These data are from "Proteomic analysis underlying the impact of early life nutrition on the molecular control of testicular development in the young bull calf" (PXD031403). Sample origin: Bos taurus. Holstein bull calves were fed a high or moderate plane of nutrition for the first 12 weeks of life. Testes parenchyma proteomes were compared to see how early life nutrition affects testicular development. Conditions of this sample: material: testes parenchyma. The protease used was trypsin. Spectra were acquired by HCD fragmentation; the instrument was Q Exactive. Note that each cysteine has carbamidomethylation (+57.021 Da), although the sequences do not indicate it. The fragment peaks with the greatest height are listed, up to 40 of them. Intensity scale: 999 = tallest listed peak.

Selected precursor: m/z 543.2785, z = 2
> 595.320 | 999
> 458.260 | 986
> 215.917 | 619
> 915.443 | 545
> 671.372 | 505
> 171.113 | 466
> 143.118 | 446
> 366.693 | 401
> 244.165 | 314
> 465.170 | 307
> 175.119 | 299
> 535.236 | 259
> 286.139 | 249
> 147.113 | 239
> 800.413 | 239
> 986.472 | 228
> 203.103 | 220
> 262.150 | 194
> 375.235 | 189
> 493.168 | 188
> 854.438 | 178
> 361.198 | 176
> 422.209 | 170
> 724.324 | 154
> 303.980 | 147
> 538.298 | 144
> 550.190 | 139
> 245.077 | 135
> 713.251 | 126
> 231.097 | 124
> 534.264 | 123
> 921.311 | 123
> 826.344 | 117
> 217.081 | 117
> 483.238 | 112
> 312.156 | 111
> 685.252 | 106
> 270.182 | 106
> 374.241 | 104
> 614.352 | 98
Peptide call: VADEGGVPVDK
P(correct): 99%
Mods: none | Molecular formula: C46H76N12O18 | Theoretical neutral mass: 1084.5401 Da | Intensity explained: 39% | Bond coverage: 7 of 10 | Protein match: WD repeat-containing protein 81 (WDR81, A0A3S5ZPK5) | Position in protein: 1127-1137 | Protein's organism: Bos taurus | Residues whose order the peaks leave open: G6-V7, P8-D10
Ion assignments:
- 458.260: y4
- 915.443: y9
- 671.372: y7
- 171.113: b2
- 143.118: a2
- 286.139: b3
- 147.113: y1
- 800.413: y8
- 986.472: y10
- 312.156: PVD internal
- 614.352: y6